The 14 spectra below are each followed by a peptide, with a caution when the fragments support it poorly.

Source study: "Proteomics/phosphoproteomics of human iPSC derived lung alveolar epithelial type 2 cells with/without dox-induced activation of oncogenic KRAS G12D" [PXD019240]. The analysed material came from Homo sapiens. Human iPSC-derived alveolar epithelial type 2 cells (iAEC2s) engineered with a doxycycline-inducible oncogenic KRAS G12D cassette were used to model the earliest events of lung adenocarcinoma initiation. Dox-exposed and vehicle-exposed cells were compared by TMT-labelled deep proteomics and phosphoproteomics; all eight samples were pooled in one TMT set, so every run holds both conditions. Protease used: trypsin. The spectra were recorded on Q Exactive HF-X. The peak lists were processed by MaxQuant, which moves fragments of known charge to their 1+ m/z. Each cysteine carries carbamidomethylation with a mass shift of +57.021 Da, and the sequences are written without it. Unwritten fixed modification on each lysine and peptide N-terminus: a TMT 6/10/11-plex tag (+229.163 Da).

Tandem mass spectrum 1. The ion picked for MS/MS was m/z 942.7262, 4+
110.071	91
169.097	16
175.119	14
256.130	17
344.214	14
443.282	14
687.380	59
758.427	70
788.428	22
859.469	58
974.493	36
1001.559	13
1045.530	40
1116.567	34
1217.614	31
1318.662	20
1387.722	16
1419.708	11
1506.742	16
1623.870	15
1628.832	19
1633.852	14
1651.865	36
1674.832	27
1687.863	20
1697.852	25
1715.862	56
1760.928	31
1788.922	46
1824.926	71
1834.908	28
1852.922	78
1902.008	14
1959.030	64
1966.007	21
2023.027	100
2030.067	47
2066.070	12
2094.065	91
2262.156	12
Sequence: NVLSDSRPAM(+15.99)APGSSHLGAPASTTTAADATPSGSLAR
Match confidence: 0.98
Not ruled out: n/a
Elemental formula: C153[13C]4H260N47[15N]O57S | Calculated mass: 3766.8747 Da | Cleavages seen: 22 of 36
Identified fragments: 175.119 y1, 687.380 y7, 788.428 y8, 859.469 y9, 974.493 y10, 1045.530 y11, 1116.567 y12, 1217.614 y13, 1318.662 y14, 1419.708 y15, 1506.742 y16, 1674.832 y18, 344.214 b1, 443.282 b2, 758.427 b5, 1001.559 b7, 1387.722 b11, 1628.832 b14, 1715.862 b15, 1852.922 b16, 1966.007 b17, 2023.027 b18, 2094.065 b19, 2262.156 b21, 1651.865 b15-CH4SO, 1697.852 b15-H2O, 1788.922 b16-CH4SO, 1834.908 b16-H2O, 1902.008 b17-CH4SO, 1959.030 b18-CH4SO, 2030.067 b19-CH4SO, 1687.863 a15, 1824.926 a16, 2066.070 a19, 169.097 int. PA, 256.130 int. PAS, 110.071 imm(H)

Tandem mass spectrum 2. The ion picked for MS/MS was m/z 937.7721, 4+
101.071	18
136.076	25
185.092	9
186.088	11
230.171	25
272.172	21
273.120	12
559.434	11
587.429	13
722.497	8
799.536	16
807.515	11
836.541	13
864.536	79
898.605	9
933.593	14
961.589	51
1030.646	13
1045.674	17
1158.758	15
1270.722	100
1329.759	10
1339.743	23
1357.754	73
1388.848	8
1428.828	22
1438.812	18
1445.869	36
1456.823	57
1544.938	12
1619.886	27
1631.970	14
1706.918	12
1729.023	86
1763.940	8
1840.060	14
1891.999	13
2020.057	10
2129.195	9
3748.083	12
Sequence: KYGGPPPDSVYSGQQPSVGTEIFVGKIPR
Match confidence: 0.99
Not ruled out: n/a
Elemental formula: C163[13C]12H274N39[15N]3O48 | Calculated mass: 3747.0604 Da | Cleavages seen: 21 of 28
Identified fragments: 272.172 y2, 799.536 y5, 898.605 y6, 1045.674 y7, 1158.758 y8, 1388.848 y10, 1445.869 y11, 1544.938 y12, 1631.970 y13, 1729.023 y14, 2129.195 y18, 587.429 b1, 807.515 b3, 864.536 b4, 961.589 b5, 1270.722 b8, 1357.754 b9, 1456.823 b10, 1619.886 b11, 1706.918 b12, 1763.940 b13, 1891.999 b14, 2020.057 b15, 1840.060 y15-NH3, 1339.743 b9-H2O, 1438.812 b10-H2O, 559.434 a1, 722.497 a2, 836.541 a4, 933.593 a5, 1329.759 a9, 1428.828 a10, 3748.083 precursor, 185.092 int. PS, 186.088 int. GQ, 273.120 int. SGQ, 101.071 imm(Q), 136.076 imm(Y), 230.171 whole tag

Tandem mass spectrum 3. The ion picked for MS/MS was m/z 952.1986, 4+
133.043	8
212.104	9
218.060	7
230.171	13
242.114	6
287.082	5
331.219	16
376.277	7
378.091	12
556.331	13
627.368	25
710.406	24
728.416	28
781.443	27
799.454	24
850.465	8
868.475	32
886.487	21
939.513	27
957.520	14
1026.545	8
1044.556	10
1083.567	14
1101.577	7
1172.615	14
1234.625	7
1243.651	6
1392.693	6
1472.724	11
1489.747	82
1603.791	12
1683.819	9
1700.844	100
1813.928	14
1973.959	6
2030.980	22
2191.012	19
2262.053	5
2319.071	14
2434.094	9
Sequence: TPGAATASASGAAEDGACGCLPNPGTFEECHRK
Match confidence: 0.99
Not ruled out: n/a
Elemental formula: C151[13C]8H251N45[15N]2O55S3 | Calculated mass: 3804.7660 Da | Cleavages seen: 24 of 32
Identified fragments: 376.277 y1, 1234.625 y7, 1392.693 y9, 1489.747 y10, 1603.791 y11, 1700.844 y12, 1813.928 y13, 1973.959 y14, 2030.980 y15, 2191.012 y16, 2262.053 y17, 2319.071 y18, 2434.094 y19, 331.219 b1, 556.331 b4, 627.368 b5, 728.416 b6, 799.454 b7, 886.487 b8, 957.520 b9, 1044.556 b10, 1101.577 b11, 1172.615 b12, 1243.651 b13, 1472.724 y10-NH3, 1683.819 y12-NH3, 710.406 b6-H2O, 781.443 b7-H2O, 868.475 b8-H2O, 939.513 b9-H2O, 1026.545 b10-H2O, 1083.567 b11-H2O, 212.104 int. PN, 218.060 int. CG, 378.091 int. CGC, 133.043 imm(C(cam)), 230.171 whole tag

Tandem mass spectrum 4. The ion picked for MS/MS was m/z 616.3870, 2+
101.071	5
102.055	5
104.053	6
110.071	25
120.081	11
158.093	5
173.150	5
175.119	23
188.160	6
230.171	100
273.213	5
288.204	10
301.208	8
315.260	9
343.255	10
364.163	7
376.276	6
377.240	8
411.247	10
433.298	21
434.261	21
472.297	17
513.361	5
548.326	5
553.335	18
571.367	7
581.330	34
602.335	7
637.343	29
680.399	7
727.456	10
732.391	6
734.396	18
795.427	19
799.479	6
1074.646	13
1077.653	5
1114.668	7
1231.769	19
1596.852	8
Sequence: IEVIDGK
Match confidence: 0.45
Not ruled out: LEVLDGK - 0.45
Identified fragments, assuming the first: 376.276 y1, 433.298 y2, 548.326 y3, 343.255 b1, 472.297 b2, 571.367 b3, 799.479 b5, 315.260 a1, 1231.769 precursor, 102.055 imm(E), 230.171 whole tag

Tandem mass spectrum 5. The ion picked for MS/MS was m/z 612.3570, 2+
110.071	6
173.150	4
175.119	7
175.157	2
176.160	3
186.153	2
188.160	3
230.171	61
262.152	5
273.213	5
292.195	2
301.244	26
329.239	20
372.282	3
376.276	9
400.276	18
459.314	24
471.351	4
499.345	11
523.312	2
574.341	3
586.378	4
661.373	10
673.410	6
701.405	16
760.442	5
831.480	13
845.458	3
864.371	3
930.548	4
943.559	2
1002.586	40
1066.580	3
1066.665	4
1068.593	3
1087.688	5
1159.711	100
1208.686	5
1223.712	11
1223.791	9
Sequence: VAVSDM(+15.99)K
Match confidence: 0.98
Not ruled out: n/a
Elemental formula: C47[13C]8H96N10[15N]2O16S | Calculated mass: 1222.6997 Da | Cleavages seen: 6 of 6
Identified fragments: 376.276 y1, 523.312 y2, 329.239 b1, 400.276 b2, 499.345 b3, 586.378 b4, 701.405 b5, 459.314 y2-CH4SO, 574.341 y3-CH4SO, 661.373 y4-CH4SO, 760.442 y5-CH4SO, 831.480 y6-CH4SO, 301.244 a1, 372.282 a2, 471.351 a3, 673.410 a5, 1223.712 precursor, 230.171 whole tag

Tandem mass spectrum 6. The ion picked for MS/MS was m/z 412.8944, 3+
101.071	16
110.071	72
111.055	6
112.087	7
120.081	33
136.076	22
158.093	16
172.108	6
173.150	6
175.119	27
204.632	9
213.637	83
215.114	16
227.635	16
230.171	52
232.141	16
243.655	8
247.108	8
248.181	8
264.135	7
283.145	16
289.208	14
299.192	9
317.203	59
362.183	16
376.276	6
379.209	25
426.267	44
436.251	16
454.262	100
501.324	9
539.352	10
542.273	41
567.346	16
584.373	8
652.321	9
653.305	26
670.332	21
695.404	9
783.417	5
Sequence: SHLQYFGR
Match confidence: 0.99
Not ruled out: n/a
Elemental formula: C54[13C]4H86N15[15N]O14 | Calculated mass: 1235.6614 Da | Cleavages seen: 7 of 7
Identified fragments: 175.119 y1, 232.141 y2, 379.209 y3, 542.273 y4, 670.332 y5, 783.417 y6, 317.203 b1, 454.262 b2, 227.635 b2++, 567.346 b3, 695.404 b4, 158.093 y1-NH3, 215.114 y2-NH3, 362.183 y3-NH3, 653.305 y5-NH3, 436.251 b2-H2O, 289.208 a1, 426.267 a2, 539.352 a3, 101.071 imm(Q), 110.071 imm(H), 112.087 imm(R-NH3), 120.081 imm(F), 136.076 imm(Y), 230.171 whole tag

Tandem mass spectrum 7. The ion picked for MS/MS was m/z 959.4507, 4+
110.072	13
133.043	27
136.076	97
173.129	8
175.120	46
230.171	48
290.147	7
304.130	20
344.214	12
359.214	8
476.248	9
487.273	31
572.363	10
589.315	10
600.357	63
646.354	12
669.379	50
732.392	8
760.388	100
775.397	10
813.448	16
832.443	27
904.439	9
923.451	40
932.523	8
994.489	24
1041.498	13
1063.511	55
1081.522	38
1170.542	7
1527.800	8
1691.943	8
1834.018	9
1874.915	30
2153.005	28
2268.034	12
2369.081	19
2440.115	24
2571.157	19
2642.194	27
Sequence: EAGICYASIAMATDYDCWKEHEEAVSVDR
Match confidence: 0.99
Not ruled out: n/a
Elemental formula: C159[13C]8H254N40[15N]2O55S3 | Calculated mass: 3833.7741 Da | Cleavages seen: 16 of 28
Identified fragments: 175.120 y1, 290.147 y2, 476.248 y4, 646.354 y6, 775.397 y7, 904.439 y8, 1041.498 y9, 1170.542 y10, 1527.800 y11, 359.214 b1, 487.273 b3, 600.357 b4, 760.388 b5, 923.451 b6, 994.489 b7, 1081.522 b8, 1063.511 b8-H2O, 572.363 a4, 732.392 a5, 110.072 imm(H), 133.043 imm(C(cam)), 136.076 imm(Y), 230.171 whole tag

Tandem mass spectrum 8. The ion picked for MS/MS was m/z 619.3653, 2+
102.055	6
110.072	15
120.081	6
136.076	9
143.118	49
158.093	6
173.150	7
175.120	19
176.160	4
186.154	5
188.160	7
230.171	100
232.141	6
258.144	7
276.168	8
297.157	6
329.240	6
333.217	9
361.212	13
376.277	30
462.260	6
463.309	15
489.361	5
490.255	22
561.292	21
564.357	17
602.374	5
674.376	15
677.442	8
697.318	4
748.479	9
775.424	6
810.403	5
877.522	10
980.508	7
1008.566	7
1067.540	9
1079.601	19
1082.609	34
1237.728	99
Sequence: MEALTSK
Match confidence: 0.99
Not ruled out: n/a
Elemental formula: C48[13C]8H98N10[15N]2O16S | Calculated mass: 1236.7154 Da | Cleavages seen: 6 of 6
Identified fragments: 376.277 y1, 463.309 y2, 564.357 y3, 677.442 y4, 748.479 y5, 877.522 y6, 361.212 b1, 490.255 b2, 561.292 b3, 674.376 b4, 775.424 b5, 333.217 a1, 462.260 a2, 1237.728 precursor, 102.055 imm(E), 230.171 whole tag

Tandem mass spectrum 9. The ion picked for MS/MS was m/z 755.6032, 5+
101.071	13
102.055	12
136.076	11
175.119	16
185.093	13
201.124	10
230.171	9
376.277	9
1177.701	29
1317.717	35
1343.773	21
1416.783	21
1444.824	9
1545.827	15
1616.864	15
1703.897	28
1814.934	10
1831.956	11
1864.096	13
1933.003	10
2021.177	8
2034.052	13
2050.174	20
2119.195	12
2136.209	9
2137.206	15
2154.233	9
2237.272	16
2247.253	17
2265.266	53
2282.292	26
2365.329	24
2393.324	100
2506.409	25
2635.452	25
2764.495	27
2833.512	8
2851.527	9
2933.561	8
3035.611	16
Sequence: KYLAGADPSTVEMCYPPIIQSGGNYNLK
Match confidence: 0.60
Not ruled out: n/a
Identified fragments: 376.277 y1, 1177.701 b7, 1343.773 b9-H2O, 1444.824 b10-H2O, 101.071 imm(Q), 102.055 imm(E), 136.076 imm(Y), 230.171 whole tag

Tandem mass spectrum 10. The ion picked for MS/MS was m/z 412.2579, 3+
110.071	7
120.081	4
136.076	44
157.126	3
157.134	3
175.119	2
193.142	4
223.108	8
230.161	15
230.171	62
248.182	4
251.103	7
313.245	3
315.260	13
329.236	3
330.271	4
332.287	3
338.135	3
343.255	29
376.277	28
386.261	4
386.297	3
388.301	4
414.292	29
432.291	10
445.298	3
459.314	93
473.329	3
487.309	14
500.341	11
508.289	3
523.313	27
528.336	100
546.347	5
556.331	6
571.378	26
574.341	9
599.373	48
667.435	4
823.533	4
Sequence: IANAIM(+15.99)K
Match confidence: 0.99
Not ruled out: n/a
Elemental formula: C49[13C]8H101N11[15N]2O14S | Calculated mass: 1233.7521 Da | Cleavages seen: 6 of 6
Identified fragments: 376.277 y1, 523.313 y2, 343.255 b1, 414.292 b2, 528.336 b3, 599.373 b4, 459.314 y2-CH4SO, 315.260 a1, 386.297 a2, 500.341 a3, 571.378 a4, 230.171 whole tag

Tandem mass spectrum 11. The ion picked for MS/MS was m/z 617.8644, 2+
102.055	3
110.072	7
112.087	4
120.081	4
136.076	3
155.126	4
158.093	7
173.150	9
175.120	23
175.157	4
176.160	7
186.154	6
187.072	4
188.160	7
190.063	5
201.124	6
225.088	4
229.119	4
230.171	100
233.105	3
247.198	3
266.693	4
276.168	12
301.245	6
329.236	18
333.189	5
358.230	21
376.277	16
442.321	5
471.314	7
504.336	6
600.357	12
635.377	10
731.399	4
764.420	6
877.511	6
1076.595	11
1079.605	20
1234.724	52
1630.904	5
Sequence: LQEMAGK
Match confidence: 0.65
Not ruled out: QLEMAGK - 0.25
Identified fragments, assuming the first: 376.277 y1, 504.336 y3, 635.377 y4, 764.420 y5, 471.314 b2, 600.357 b3, 731.399 b4, 1234.724 precursor, 102.055 imm(E), 230.171 whole tag

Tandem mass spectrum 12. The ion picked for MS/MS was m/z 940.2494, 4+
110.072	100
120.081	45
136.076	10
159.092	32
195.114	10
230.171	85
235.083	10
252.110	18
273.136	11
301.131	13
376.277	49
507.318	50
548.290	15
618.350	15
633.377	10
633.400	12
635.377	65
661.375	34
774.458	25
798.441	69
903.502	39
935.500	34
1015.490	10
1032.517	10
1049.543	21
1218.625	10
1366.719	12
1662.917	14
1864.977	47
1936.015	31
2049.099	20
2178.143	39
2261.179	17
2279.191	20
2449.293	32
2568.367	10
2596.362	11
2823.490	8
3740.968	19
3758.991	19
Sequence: SSSGLLEWESKSDALETLGFLNHYQMK
Match confidence: 0.99
Not ruled out: n/a
Elemental formula: C160[13C]12H268N37[15N]3O51S | Calculated mass: 3756.9641 Da | Cleavages seen: 20 of 26
Identified fragments: 376.277 y1, 507.318 y2, 635.377 y3, 798.441 y4, 935.500 y5, 1049.543 y6, 1366.719 y9, 548.290 b4, 661.375 b5, 774.458 b6, 903.502 b7, 1218.625 b9, 1662.917 b11, 1864.977 b13, 1936.015 b14, 2049.099 b15, 2178.143 b16, 2279.191 b17, 2449.293 b19, 2596.362 b20, 2823.490 b22, 618.350 y3-NH3, 1032.517 y6-NH3, 2261.179 b17-H2O, 633.377 a5, 2568.367 a20, 252.110 int. NH, 273.136 int. HY-CO, 301.131 int. HY, 110.072 imm(H), 120.081 imm(F), 136.076 imm(Y), 159.092 imm(W), 230.171 whole tag

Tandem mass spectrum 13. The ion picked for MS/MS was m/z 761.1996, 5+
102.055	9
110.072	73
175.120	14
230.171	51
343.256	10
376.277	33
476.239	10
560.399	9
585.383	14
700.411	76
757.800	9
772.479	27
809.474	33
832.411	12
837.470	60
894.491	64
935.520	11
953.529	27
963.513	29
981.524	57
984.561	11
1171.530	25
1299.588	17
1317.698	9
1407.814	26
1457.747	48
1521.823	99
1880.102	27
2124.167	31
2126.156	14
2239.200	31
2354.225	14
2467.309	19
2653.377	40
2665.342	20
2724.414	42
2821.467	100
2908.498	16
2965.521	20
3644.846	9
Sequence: ILEDHGSPAGEIDDEDKDKDETETVK
Match confidence: 0.99
Not ruled out: n/a
Elemental formula: C151[13C]16H269N35[15N]4O60 | Calculated mass: 3800.9615 Da | Cleavages seen: 16 of 25
Identified fragments: 376.277 y1, 935.520 y6, 1407.814 y8, 1880.102 y10, 2124.167 y12, 2239.200 y13, 2354.225 y14, 2467.309 y15, 2653.377 y17, 2724.414 y18, 2821.467 y19, 2908.498 y20, 2965.521 y21, 343.256 b1, 585.383 b3, 700.411 b4, 837.470 b5, 894.491 b6, 981.524 b7, 963.513 b7-H2O, 809.474 a5, 953.529 a7, 757.800 precursor-NH3^5, 102.055 imm(E), 110.072 imm(H), 230.171 whole tag

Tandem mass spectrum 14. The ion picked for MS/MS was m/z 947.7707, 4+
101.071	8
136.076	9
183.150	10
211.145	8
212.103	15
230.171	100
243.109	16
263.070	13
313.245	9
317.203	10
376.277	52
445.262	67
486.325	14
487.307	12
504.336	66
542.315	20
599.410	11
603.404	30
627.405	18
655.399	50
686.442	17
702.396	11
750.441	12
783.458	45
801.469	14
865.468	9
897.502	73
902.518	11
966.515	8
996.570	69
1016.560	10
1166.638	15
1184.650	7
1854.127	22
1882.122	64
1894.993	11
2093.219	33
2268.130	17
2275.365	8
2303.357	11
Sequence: SQPLQNVSTVLQKPNPLYNQNTDM(+15.99)VQK
Match confidence: 0.99
Not ruled out: n/a
Elemental formula: C157[13C]12H278N41[15N]3O51S | Calculated mass: 3787.0547 Da | Cleavages seen: 17 of 26
Identified fragments: 376.277 y1, 504.336 y2, 603.404 y3, 750.441 y4, 865.468 y5, 966.515 y6, 317.203 b1, 445.262 b2, 542.315 b3, 655.399 b4, 783.458 b5, 897.502 b6, 996.570 b7, 1184.650 b9, 1882.122 b13, 2093.219 b15, 2303.357 b17, 486.325 y2-H2O, 487.307 y2-NH3, 686.442 y4-CH4SO, 801.469 y5-CH4SO, 902.518 y6-CH4SO, 1016.560 y7-CH4SO, 1166.638 b9-H2O, 627.405 a4, 1854.127 a13, 2275.365 a17, 183.150 int. PL-CO, 211.145 int. PL, 212.103 int. PN, 243.109 int. QN, 263.070 int. DM(+15.99), 599.410 int. LQK, 101.071 imm(Q), 136.076 imm(Y), 230.171 whole tag